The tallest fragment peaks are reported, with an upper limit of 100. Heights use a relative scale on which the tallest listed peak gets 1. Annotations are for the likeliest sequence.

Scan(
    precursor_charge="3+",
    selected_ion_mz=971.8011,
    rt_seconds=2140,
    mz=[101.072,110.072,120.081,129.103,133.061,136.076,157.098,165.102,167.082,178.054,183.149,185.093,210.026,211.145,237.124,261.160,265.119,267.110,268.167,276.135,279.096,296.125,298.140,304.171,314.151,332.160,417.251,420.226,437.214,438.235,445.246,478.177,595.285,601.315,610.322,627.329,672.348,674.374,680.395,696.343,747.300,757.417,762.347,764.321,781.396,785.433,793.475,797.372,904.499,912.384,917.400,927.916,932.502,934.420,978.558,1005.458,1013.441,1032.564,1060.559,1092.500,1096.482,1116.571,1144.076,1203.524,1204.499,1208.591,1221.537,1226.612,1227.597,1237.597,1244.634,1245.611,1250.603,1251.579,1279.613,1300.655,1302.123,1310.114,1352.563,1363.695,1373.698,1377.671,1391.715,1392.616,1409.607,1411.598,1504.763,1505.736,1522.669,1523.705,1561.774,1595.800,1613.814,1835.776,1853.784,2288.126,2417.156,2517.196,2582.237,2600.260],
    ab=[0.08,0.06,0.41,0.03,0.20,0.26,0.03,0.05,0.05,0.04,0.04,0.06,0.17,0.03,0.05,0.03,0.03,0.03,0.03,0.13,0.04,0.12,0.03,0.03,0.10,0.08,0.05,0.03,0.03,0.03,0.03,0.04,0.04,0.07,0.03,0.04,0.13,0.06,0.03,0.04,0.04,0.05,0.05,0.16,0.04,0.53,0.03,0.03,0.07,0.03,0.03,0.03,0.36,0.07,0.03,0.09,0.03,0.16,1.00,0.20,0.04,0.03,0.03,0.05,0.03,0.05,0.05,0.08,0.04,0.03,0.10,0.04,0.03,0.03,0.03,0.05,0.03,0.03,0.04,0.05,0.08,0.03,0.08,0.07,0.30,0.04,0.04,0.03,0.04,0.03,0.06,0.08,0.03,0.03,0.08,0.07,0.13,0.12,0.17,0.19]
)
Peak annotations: 101.07 = Imm-Q; 110.07 = Imm-H; 120.08 = Imm-F; 133.06 = y1; 136.08 = Imm-Y; 157.10 = internal PS-CO; 167.08 = internal PS-H2O; 185.09 = internal PS; 237.12 = internal TY-CO; 261.16 = internal LF; 265.12 = internal TY; 267.11 = internal HE; 276.14 = internal FQ; 279.10 = y2-NH3; 296.13 = y2; 298.14 = internal APE; 314.15 = internal PSF-H2O; 332.16 = internal PSF; 437.21 = internal GIHE; 445.25 = internal PSFL; 601.32 = b5; 672.35 = b6; 747.30 = y6-NH3; 764.32 = y6; 785.43 = b7; 917.40 = y8-NH3; 932.50 = b8; 934.42 = y8; 1005.46 = y9; 1032.56 = a9; 1060.56 = b9; 1092.50 = y10; 1144.08 = b21 2+; 1203.52 = y11-H2O; 1204.50 = y11-NH3; 1208.59 = b22 2+; 1221.54 = y11; 1244.63 = b11; 1250.60 = b23-NH3 2+; 1300.66 = b24-H2O 2+; 1352.56 = y12; 1373.70 = b12-H2O; 1391.72 = b12; 1409.61 = y13; 1522.67 = y14; 2517.20 = b23; 2600.26 = b24-H2O
Best match: FRAPEALFQPSFLGMESAGIHETTYN
Certainty: very strong
Chemical formula: C132H193N33O40S | Calculated monoisotopic mass: 2912.3803 Da | Mass error: +0.4 ppm | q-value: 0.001 | Cleavage: one end was not made by the enzyme | Order not shown by the fragments: F1-E5, P10-S11, G19-I20

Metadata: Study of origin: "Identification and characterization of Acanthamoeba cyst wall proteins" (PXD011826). Source organism: Acanthamoeba castellanii str. Neff. Recorded for this sample: strain: Neff; material: purified mature cyst walls. Proteolytic enzyme: trypsin.